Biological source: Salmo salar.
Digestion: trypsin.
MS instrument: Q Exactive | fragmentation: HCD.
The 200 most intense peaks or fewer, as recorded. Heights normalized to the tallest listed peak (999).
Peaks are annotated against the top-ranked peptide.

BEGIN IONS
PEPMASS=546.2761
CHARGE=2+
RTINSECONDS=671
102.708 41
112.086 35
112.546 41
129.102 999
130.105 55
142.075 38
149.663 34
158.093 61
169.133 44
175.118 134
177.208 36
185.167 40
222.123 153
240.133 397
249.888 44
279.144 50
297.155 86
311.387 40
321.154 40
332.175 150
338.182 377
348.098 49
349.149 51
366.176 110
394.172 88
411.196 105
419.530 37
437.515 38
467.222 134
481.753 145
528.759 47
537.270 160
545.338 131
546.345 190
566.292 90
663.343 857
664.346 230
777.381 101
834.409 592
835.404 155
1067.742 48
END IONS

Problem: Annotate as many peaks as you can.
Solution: 112.086 is imm R-NH3 | 158.093 is y1-NH3 | 175.118 is y1 | 240.133 is b2-H2O | 297.155 is b3-H2O | 321.154 is y2-NH3 | 332.175 is y5 2+ | 338.182 is y2 | 411.196 is b4-H2O | 467.222 is y3 | 481.753 is y8 2+ | 537.270 is precursor-H2O 2+ | 566.292 is y4 | 663.343 is y5 | 664.346 is y5 iso1 | 777.381 is y6 | 834.409 is y7

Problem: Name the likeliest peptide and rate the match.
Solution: EKGNPVEYR, probability 99%

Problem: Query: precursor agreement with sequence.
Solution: Theory gives m/z 546.2776; the error is then -2.8 ppm.

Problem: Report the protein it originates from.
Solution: Complement C5 isoform X1 (c5, A0A1S3PRG9), residues 1233 to 1241.

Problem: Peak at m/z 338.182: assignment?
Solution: m/z 338.182, ion y2, the last 2 residues (YR), charge 1+.

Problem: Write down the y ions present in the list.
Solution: y1, y2, y3, y4, y5, y6, y7 and y8.